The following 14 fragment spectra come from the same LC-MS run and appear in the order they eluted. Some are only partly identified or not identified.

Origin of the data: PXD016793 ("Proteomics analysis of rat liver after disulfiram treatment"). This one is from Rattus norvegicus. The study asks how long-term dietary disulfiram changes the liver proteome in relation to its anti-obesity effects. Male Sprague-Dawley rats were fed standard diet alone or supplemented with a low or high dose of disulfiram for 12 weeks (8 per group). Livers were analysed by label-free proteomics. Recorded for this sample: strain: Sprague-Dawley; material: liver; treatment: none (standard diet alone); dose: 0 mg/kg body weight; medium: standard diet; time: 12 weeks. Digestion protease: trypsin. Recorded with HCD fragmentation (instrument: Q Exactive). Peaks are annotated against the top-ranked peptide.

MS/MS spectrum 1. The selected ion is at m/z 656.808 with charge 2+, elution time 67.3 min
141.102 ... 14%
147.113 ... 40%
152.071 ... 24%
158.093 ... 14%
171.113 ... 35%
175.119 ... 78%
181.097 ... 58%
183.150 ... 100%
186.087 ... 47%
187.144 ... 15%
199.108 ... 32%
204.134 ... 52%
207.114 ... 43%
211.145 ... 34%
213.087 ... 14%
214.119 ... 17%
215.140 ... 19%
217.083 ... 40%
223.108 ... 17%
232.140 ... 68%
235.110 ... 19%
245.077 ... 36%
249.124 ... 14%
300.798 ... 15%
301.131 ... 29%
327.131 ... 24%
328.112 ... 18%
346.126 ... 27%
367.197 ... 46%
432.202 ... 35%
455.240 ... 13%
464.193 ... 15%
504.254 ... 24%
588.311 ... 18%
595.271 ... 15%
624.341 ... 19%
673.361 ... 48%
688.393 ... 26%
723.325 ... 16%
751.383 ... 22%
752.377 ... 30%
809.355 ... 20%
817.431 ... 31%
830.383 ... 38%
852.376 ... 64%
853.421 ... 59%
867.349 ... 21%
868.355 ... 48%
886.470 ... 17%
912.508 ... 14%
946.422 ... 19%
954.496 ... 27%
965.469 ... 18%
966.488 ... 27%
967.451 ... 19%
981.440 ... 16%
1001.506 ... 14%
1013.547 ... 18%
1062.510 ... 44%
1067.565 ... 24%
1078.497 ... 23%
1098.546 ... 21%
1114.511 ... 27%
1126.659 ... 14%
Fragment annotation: y1 147.113; a2 171.113; b2-H2O 181.097; b2 199.108; y2 204.134; y3 367.197; internal HYY 464.193; y4 504.254; b6 809.355; y6 830.383; b7 946.422; y7 967.451; y8 1114.511
Candidate peptides:
1. PTFHYYHYGK (99%)
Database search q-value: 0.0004; Order not shown by the fragments: P1-T2

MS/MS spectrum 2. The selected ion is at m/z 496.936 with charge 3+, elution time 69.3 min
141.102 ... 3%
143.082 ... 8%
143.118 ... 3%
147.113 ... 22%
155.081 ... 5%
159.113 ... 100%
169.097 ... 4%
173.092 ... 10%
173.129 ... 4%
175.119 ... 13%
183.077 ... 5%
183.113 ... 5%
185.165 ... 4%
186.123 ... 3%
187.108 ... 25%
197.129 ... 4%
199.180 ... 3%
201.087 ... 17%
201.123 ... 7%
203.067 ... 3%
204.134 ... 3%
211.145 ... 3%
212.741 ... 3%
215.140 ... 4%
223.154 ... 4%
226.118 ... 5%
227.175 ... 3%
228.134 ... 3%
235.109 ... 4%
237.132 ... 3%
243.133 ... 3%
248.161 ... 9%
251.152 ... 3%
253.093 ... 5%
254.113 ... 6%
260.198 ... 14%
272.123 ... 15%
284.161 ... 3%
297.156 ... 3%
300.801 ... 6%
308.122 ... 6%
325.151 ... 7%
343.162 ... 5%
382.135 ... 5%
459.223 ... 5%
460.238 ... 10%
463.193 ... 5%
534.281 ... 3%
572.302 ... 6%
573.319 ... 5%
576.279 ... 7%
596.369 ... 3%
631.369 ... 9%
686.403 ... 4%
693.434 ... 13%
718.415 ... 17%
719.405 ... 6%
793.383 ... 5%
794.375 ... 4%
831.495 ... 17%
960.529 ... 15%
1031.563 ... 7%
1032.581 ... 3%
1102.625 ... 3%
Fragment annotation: internal AA 143.082; y1 147.113; a2 159.113; b2-H2O 169.097; internal EA-CO 173.092; internal LS-CO 173.129; internal EA-H2O 183.077; internal LS-H2O 183.113; b2 187.108; internal EA 201.087; internal LS 201.123; internal EL-CO 215.140; internal EL 243.133; internal EAA-H2O 254.113; y2 260.198; internal EAA 272.123; internal EAAA 343.162; internal SAK[Carbamidomethyl]D 459.223; y5 631.369; y6 718.415; y7 831.495; y8 960.529; y9 1031.563; y10 1102.625
Candidate peptides:
1. SVEAAAELSAK[Carbamidomethyl]DLK (65%)
2. SVEAAAELSAKD[Carbamidomethyl]LK (5%)
The fragments leave the site open.

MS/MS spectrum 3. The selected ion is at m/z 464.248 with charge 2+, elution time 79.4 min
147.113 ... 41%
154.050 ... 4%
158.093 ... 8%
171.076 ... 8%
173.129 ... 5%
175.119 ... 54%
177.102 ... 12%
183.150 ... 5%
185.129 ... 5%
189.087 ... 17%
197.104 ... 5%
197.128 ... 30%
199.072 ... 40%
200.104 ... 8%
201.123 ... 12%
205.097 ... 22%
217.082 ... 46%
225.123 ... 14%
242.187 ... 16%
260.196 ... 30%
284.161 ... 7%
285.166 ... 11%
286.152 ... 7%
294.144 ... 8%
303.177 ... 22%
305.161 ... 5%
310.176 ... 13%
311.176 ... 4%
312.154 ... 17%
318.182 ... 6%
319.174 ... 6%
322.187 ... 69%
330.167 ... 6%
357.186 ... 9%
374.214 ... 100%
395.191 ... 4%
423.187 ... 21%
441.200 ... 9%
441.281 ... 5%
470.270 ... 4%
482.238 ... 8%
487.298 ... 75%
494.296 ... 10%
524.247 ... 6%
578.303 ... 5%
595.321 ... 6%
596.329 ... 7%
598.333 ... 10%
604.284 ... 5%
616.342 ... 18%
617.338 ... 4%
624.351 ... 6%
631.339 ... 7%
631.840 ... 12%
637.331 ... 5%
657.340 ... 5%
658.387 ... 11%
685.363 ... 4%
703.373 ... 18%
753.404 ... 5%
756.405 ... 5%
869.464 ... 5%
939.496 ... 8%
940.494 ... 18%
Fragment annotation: y1-NH3 158.093; internal LS-CO 173.129; y1 175.119; internal IA 185.129; internal SE-CO 189.087; a2 197.128; internal SE-H2O 199.072; internal AQ 200.104; internal LS 201.123; internal SE 217.082; b2 225.123; a3 284.161; y2-H2O 285.166; y2-NH3 286.152; b3-H2O 294.144; y2 303.177; b3 312.154; internal LSE 330.167; y3-NH3 357.186; y3 374.214; b4-H2O 423.187; b4 441.200; y4-NH3 470.270; y4 487.298; y5-H2O 598.333; y5 616.342; y6-H2O 685.363; y6 703.373
Candidate peptides:
1. [Glu->pyro-Glu]-ELSEIAQR (75%)

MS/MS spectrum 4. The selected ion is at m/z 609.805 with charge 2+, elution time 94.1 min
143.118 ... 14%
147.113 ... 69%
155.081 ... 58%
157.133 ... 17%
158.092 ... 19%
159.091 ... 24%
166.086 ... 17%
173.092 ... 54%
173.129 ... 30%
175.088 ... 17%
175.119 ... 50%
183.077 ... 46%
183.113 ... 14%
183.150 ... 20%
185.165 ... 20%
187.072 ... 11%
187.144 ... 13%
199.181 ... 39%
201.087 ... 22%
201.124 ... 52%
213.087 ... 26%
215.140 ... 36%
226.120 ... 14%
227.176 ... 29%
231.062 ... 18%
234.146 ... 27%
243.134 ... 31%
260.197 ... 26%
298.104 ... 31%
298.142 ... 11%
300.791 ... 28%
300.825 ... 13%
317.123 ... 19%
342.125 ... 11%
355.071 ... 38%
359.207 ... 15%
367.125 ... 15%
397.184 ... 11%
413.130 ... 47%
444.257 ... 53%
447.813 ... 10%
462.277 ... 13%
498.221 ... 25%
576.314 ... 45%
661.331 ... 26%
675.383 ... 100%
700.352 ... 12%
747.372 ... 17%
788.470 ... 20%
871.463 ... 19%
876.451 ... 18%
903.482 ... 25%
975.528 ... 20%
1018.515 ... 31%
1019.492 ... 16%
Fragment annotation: y1 147.113; W immonium 159.091; a2 173.092; b2-H2O 183.077; b2 201.087; y2 260.197; b3-H2O 298.104; b4-H2O 413.130; y3-H2O 444.257; y4 576.314; y5 675.383; y6 788.470; y8 1018.515
Candidate peptides:
1. EADDIVNW[Oxidation]LK (75%)

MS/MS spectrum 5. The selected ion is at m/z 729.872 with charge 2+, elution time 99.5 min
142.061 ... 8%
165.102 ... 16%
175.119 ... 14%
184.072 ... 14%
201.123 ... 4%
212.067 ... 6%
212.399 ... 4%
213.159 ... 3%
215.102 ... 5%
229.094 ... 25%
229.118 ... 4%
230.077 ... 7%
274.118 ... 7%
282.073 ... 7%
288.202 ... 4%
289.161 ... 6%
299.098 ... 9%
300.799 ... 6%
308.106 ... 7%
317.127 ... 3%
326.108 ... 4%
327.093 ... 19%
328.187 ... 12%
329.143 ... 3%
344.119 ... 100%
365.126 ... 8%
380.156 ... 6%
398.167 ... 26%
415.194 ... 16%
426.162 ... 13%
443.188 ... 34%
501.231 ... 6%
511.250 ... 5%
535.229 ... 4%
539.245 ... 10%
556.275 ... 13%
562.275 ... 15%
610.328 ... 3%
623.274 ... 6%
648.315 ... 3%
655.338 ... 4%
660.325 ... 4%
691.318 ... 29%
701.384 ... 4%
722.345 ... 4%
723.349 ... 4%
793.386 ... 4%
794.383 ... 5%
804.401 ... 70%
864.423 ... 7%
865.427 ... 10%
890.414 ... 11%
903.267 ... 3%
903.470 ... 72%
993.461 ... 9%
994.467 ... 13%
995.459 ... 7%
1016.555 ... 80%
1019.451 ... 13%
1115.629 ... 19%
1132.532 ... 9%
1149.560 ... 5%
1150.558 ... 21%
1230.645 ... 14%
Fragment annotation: y1 175.119; b2-NH3 212.067; internal VL 213.159; internal DV 215.102; b2 229.094; internal ND 230.077; y2 288.202; b3-H2O 326.108; b3-NH3 327.093; internal DVL 328.187; internal NDV 329.143; b3 344.119; a4 415.194; b4-NH3 426.162; b4 443.188; b5-NH3 539.245; b5 556.275; y4 562.275; b6 655.338; y5 691.318; y6 804.401; y7 903.470; y8 1016.555; y9 1115.629; y10 1230.645
Candidate peptides:
1. [Carbamidomethyl]-GNDVLVIEC[Carbamidomethyl]NLR (45%)

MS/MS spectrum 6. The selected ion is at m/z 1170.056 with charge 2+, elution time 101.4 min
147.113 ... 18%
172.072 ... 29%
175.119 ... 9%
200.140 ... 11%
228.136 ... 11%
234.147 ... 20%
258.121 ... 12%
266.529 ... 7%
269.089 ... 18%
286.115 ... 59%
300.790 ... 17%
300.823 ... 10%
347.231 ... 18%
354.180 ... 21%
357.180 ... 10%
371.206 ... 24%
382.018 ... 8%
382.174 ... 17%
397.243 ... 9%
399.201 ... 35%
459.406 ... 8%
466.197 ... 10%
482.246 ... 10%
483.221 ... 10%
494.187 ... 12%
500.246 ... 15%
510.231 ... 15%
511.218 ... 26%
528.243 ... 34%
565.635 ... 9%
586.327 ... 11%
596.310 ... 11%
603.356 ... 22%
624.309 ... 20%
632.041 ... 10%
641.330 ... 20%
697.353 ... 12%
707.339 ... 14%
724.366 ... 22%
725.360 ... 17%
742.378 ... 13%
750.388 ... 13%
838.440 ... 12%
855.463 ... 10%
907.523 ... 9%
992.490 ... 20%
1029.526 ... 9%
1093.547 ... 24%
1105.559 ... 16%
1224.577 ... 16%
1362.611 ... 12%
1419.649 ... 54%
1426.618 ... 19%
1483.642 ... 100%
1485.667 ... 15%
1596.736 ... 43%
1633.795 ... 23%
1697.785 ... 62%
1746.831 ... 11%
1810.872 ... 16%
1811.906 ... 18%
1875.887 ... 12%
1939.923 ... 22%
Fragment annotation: y1 147.113; b2 172.072; internal NI-CO 200.140; internal NI 228.136; y2 234.147; a3 258.121; b3-NH3 269.089; b3 286.115; y3 347.231; internal NIE 357.180; a4 371.206; b4-NH3 382.174; b4 399.201; a5 500.246; b5-H2O 510.231; b5-NH3 511.218; b5 528.243; y5-NH3 586.327; y5 603.356; b6-NH3 624.309; b6 641.330; b7-H2O 724.366; b7-NH3 725.360; b7 742.378; y6 750.388; b8-NH3 838.440; b8 855.463; y8 992.490; y9 1093.547; y10 1224.577; y12 1426.618; y13 1483.642; y14 1596.736; y15-CH4SO 1633.795; y15 1697.785; y16 1810.872; y17 1939.923
Candidate peptides:
1. GNNIEITLGSDMTNQM[Oxidation]QQLSK with an M+1 precursor (99%)
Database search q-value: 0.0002; Order not shown by the fragments: G1-N2, S10-D11, N14-Q15

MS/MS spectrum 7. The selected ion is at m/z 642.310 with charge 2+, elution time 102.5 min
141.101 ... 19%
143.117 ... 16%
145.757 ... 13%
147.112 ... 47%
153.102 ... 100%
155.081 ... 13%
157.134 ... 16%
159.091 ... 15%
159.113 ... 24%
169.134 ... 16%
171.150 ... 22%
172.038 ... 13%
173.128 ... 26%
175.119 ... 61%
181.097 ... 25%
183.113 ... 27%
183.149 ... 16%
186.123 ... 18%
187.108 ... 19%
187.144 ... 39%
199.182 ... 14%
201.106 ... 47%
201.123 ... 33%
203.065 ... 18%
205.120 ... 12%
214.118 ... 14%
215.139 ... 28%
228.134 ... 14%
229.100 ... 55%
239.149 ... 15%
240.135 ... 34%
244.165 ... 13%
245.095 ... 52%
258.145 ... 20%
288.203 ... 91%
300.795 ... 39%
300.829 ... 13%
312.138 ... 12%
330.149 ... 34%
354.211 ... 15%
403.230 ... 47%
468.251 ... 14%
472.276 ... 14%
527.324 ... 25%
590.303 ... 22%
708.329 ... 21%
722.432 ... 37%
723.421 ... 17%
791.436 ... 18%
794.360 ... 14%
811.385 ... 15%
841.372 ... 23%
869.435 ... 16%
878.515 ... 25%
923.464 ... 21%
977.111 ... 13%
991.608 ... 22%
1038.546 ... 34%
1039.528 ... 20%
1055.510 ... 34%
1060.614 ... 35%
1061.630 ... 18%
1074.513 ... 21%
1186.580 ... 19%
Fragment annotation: W immonium 159.091; y1 175.119; a2 201.106; b2 229.100; y2 288.203; b3-H2O 312.138; b3 330.149; y3 403.230; y8 1055.510
Candidate peptides:
1. PMTLGYW[Dioxidation]DIR (85%)
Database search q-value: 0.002; Order not shown by the fragments: P1-M2, L4-W7

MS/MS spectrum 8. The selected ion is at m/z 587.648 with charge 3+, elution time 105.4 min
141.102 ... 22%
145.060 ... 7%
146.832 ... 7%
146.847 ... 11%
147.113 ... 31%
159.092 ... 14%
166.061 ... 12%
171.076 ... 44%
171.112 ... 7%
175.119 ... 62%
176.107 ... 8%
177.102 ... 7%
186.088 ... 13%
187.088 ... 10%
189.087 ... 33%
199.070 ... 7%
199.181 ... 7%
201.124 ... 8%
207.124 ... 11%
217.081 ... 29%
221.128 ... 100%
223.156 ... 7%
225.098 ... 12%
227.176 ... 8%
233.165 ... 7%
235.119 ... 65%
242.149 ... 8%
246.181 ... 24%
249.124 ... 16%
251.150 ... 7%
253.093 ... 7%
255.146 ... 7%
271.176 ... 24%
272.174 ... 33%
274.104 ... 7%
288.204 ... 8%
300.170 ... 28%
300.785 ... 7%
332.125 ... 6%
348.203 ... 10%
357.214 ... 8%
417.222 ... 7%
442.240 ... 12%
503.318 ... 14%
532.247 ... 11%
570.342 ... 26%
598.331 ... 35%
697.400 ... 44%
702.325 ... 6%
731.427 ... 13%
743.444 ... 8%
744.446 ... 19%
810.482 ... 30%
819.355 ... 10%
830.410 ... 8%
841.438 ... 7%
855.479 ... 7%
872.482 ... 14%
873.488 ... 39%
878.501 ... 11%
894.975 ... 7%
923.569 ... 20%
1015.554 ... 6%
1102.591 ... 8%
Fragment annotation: y1 147.113; y2-NH3 201.124; a2 221.128; b2 249.124; internal TDG 274.104; y4 442.240; y6 598.331; y7 697.400; y8 810.482; b8-H2O 819.355; y9 923.569
Candidate peptides:
1. TFSDTDGLLIVGVHSAK with an M+1 precursor (90%)
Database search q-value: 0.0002; Order not shown by the fragments: T1-F2, S3-L8, G12-V13, H14-A16

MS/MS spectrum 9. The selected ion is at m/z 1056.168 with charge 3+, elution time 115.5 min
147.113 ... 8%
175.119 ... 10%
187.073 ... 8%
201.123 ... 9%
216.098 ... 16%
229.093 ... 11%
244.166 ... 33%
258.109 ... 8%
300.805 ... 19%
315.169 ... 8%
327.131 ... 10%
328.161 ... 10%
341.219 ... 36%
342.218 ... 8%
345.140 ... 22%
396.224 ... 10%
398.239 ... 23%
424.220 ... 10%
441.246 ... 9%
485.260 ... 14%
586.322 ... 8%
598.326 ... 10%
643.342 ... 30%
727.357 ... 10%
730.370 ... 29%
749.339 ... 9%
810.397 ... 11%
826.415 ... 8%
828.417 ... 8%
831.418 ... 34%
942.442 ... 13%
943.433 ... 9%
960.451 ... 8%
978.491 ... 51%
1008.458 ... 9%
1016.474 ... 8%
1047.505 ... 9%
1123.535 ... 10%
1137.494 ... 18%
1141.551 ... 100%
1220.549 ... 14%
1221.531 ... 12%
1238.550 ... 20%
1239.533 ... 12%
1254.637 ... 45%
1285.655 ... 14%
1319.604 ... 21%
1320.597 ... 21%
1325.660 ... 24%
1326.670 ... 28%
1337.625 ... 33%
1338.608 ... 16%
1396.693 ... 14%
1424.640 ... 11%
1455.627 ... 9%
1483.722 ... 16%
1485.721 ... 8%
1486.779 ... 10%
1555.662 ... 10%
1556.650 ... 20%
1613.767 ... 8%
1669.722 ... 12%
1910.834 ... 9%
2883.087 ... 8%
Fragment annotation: y1 147.113; b2 187.073; internal TV 201.123; internal SQ 216.098; y2 244.166; internal QE 258.109; internal VSQ 315.169; internal SQE-H2O 327.131; y3 341.219; internal SQE 345.140; y4 398.239; internal IYF 424.220; y6 586.322; y7 643.342; y8 730.370; y9 831.418; y10 978.491; b9 1008.458; y11-H2O 1123.535; b10 1137.494; y11 1141.551; b11-H2O 1220.549; b11-NH3 1221.531; b11 1238.550; y12 1254.637; b12-H2O 1319.604; b12-NH3 1320.597; y13 1325.660; y13 M+1 1326.670; b12 1337.625; y14 1396.693; b13 1424.640; y15 1483.722; b18 1910.834
Candidate peptides:
1. DASPIHQC[Carbamidomethyl]VETVSQESAAIYFTSGTSGPPK with an M+2 precursor (98%)
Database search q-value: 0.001; Order not shown by the fragments: D1-A2, S3-V9, Q14-E15, T25-S26

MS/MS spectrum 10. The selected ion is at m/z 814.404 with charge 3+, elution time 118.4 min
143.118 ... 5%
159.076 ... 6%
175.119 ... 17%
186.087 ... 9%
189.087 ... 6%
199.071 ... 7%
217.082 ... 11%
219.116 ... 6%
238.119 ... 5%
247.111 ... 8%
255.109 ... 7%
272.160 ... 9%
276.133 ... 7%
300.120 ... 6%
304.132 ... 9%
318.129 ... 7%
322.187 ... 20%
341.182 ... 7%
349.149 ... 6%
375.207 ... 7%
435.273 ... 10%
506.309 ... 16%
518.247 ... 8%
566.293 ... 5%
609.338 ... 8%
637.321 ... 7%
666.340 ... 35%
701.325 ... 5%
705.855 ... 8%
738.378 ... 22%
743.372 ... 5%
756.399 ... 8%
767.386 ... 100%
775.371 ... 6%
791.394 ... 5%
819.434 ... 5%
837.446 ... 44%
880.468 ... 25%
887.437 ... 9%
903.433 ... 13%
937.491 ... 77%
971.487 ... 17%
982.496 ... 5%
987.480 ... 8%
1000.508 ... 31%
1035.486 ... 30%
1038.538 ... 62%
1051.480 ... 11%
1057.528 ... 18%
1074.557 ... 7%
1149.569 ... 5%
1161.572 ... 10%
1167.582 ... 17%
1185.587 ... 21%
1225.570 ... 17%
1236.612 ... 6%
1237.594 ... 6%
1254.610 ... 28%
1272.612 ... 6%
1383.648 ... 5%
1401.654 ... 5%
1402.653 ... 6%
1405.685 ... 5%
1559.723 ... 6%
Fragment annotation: b2 159.076; y1 175.119; internal GQ 186.087; internal SE-CO 189.087; internal SE-H2O 199.071; internal SE 217.082; b3 272.160; internal SET-H2O 300.120; internal SET 318.129; y2 322.187; b4-H2O 341.182; internal YGQ 349.149; y3 435.273; y4 506.309; b6 609.338; y5 666.340; b7 738.378; y6 767.386; b8-H2O 819.434; b8 837.446; y7 880.468; b17 2+ 887.437; y8 937.491; b9-H2O 982.496; b9 1000.508; y9 1038.538; b10 1057.528; y10-H2O 1149.569; y10 1167.582; b11 1185.587; y11-H2O 1236.612; y11-NH3 1237.594; y11 1254.610; b12 1272.612; b13-H2O 1383.648; b13 1401.654; b13 M+1 1402.653; b15 1559.723
Candidate peptides:
1. TGLSIHEVYGQSETGITC[Carbamidomethyl]AIFR with an M+2 precursor (99%)
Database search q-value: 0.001; Order not shown by the fragments: T1-G2, S4-H6

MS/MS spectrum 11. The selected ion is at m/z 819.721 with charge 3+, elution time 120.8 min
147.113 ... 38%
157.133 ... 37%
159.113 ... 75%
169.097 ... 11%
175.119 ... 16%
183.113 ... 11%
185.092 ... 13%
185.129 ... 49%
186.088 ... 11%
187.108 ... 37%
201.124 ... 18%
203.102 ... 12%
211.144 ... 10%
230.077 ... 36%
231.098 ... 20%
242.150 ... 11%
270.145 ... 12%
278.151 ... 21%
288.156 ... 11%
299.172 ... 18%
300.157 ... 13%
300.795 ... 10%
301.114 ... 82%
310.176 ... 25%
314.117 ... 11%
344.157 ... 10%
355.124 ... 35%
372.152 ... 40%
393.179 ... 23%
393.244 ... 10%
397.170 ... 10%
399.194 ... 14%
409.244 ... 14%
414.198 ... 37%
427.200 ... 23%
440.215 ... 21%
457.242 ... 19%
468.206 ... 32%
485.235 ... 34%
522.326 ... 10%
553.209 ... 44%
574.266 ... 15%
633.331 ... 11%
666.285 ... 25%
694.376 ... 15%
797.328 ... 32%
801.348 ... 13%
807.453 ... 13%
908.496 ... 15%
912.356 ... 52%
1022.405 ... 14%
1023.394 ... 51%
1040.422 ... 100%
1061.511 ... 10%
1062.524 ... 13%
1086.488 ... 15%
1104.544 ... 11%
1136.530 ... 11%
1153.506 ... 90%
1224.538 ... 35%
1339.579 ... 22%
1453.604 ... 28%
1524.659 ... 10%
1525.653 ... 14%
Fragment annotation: y1 147.113; a2 159.113; b2-H2O 169.097; b2 187.108; b3-H2O 270.145; b3 288.156; y2 310.176; b4-H2O 399.194; y3 409.244; y4 522.326; y6 694.376; y7 807.453; y8 908.496; b10 1086.488
Candidate peptides:
1. SVTEFNGDTITNTM[Oxidation]TLGDIVYK with a sodium ion in place of a proton (+21.982 Da); the site is not settled (40%)

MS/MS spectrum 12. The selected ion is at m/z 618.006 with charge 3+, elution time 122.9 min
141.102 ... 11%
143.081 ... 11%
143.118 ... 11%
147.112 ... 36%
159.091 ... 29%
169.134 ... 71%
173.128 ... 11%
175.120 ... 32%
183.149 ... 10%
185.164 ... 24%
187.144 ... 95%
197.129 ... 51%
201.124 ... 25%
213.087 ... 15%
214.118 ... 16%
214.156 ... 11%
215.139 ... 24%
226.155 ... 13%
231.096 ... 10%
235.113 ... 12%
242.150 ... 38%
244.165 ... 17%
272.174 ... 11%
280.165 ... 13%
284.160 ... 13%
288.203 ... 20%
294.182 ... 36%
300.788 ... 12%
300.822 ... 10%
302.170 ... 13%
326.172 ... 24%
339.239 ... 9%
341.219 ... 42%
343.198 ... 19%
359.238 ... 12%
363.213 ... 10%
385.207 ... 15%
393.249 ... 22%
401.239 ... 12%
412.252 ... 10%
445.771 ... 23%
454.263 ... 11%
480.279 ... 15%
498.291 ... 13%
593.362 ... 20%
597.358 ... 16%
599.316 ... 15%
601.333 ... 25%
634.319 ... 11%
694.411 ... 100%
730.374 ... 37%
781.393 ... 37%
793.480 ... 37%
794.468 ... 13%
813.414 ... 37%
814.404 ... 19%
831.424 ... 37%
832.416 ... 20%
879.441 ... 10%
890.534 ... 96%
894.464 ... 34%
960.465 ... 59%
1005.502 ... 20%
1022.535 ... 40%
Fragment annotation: y1 147.112; internal VT-CO 173.128; y3 2+ 197.129; internal VT 201.124; internal ET-H2O 213.087; b2 226.155; internal ET 231.096; internal TSI-H2O 284.160; y2 294.182; internal TSI 302.170; internal PLD 326.172; b3 339.239; internal PVTS 385.207; y3 393.249; internal VTSI 401.239; y8 2+ 445.771; b4 454.263; internal PVTSI 498.291; y5 593.362; internal PVTSIV 597.358; b5 601.333; y6 694.411; b6 730.374; y7 793.480; b7-H2O 813.414; b7-NH3 814.404; b7 831.424; y8 890.534; b8 960.465
Candidate peptides:
1. KPLDFETEPVTSIVFK with an M+2 precursor (99%)
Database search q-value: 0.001; Order not shown by the fragments: K1-P2, S12-I13

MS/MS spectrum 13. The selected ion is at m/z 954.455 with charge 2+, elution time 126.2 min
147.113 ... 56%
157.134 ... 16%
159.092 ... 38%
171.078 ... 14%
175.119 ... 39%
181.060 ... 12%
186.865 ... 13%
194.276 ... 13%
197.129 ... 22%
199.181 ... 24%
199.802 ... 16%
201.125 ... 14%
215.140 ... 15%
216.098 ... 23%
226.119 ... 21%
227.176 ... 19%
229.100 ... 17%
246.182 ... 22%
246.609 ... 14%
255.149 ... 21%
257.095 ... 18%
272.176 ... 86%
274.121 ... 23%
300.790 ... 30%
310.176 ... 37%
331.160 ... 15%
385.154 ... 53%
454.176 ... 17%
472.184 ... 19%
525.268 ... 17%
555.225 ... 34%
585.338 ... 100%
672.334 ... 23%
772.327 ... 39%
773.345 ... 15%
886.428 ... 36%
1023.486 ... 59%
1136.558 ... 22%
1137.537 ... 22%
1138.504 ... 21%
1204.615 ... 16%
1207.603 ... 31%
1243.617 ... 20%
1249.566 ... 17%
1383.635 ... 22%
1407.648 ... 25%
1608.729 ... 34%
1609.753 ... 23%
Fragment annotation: y1 147.113; b2 274.121; y2 310.176; b3 385.154; b4-H2O 454.176; b4 472.184; y4 525.268; b5-H2O 555.225; y5 672.334; b7 772.327; y7 886.428; y8 1023.486; y10 1207.603; b12 1383.635
Candidate peptides:
1. C[Carbamidomethyl]LQ[Ammonia-loss]STQAIHDVFSQYK (75%)

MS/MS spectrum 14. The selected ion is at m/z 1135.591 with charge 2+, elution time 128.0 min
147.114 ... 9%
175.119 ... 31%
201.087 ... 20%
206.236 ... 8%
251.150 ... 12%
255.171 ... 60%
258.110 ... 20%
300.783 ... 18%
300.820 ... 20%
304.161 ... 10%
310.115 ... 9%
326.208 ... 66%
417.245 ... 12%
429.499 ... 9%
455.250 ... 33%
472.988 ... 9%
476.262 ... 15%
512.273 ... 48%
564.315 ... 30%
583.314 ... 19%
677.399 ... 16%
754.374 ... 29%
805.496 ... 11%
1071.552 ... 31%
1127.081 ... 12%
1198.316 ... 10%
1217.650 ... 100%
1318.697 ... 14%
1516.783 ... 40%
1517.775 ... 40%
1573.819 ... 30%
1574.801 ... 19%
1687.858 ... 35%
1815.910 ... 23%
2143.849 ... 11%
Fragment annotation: y1 175.119; internal AE 201.087; b2 255.171; internal AEG 258.110; y2 304.161; b3 326.208; y3 417.245; b4 455.250; b5 512.273; y4 564.315; b6 583.314; y5 677.399; b8 754.374; y6 805.496; precursor-NH3 2+ 1127.081; y10 1217.650; y11 1318.697; y13 1516.783; y13 M+1 1517.775; y14 1573.819; y15 1687.858; y17 1815.910
Candidate peptides:
1. [Formyl]-IIAEGANGPTTPEADKIFLER (90%)
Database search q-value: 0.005; Order not shown by the fragments: I1-I2, P9-T10, P12-D15